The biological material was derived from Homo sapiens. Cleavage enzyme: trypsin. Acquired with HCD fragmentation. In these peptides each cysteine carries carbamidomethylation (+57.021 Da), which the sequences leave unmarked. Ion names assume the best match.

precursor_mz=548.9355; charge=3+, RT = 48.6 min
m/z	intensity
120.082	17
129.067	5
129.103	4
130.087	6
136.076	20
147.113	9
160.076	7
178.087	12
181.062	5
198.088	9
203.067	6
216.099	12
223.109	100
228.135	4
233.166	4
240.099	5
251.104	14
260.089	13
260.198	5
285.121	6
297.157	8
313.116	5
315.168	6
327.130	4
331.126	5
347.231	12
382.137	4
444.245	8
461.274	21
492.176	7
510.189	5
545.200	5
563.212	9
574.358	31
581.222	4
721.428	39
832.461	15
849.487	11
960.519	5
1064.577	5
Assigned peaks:
147.11: y1 +K
260.20: y2 +I
347.23: y3 +S
461.27: y4 +N
574.36: y5 +L
721.43: y6 +F
849.49: y7 +Q
1064.58: y9 +SQ
251.10: b2 +SY
510.19: b5 +SDG
581.22: b6 +A
129.10: y1-H2O
130.09: y1-NH3
444.25: y4-NH3
832.46: y7-NH3
960.52: y8-NH3
492.18: b5-H2O
563.21: b6-H2O
223.11: a2
129.07: int GA
198.09: int SQ-H2O
203.07: int SD
216.10: int SQ
228.14: int LN
260.09: int SDG
297.16: int LNS-H2O
315.17: int LNS
331.13: int SDGA
120.08: immonium F
136.08: immonium Y
Possible sequences:
  SYSDGASQQFLNSIK, 99%
Modifications: none | Molecular formula: C71H109N19O26 | Monoisotopic mass: 1643.7791 Da | Mass error: +3.4 ppm | Bond coverage: 10 of 14 | Source protein: UBX domain-containing protein 2A (UBXN2A, P68543) | Protein positions: 80-94 | Neutral mass: 1643.785 Da | Residues the ladder does not order: S1-Y2, S3-G5, S7-Q8